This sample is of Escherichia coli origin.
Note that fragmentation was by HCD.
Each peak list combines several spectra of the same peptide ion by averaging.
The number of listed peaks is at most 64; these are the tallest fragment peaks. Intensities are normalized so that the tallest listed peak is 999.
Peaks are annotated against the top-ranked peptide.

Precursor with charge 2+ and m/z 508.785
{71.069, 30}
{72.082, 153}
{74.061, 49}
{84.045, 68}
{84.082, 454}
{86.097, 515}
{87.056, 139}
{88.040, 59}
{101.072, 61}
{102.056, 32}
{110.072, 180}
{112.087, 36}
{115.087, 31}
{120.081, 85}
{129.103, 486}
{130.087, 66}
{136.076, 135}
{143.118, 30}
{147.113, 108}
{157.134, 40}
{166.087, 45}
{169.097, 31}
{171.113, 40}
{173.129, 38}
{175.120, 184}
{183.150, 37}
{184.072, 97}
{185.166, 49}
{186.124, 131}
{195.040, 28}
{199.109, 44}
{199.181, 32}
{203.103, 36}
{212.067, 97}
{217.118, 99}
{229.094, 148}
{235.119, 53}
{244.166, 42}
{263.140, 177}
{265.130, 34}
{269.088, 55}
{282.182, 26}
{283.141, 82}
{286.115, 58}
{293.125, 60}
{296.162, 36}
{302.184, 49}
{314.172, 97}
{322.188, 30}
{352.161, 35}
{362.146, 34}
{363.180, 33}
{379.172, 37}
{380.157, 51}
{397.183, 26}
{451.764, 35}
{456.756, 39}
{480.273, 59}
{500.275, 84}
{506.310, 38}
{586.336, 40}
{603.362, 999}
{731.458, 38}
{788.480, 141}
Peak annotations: 175.120 is y1, 322.188 is y2, 506.310 is y4, 603.362 is y5, 302.184 is y5++, 731.458 is y6, 788.480 is y7, 451.764 is y8++, 229.094 is b2, 286.115 is b3, 586.336 is y5-NH3, 212.067 is b2-NH3, 269.088 is b3-NH3, 397.183 is b4-NH3, 283.141 is b6-NH3++, 87.056 is a1, 500.275 is p-NH3++, 169.097 is int(PA), 186.124 is int(GK), 282.182 is int(PAL), 84.082 is imm. K-NH3, 86.097 is imm. L/I, 112.087 is imm. R-NH3, 120.081 is imm. F
Assignment: NNGKPALFR
Assignment confidence: very strong, 99%
Could also be: none found
Monoisotopic mass: 1015.5563 Da
Source protein: FKBP-type 16 kDa peptidyl-prolyl cis-trans isomerase (fkpB, P0AEM0)
Residues: 30-38
Taxon: Escherichia coli
Order not fixed by the main ion series: A6-L7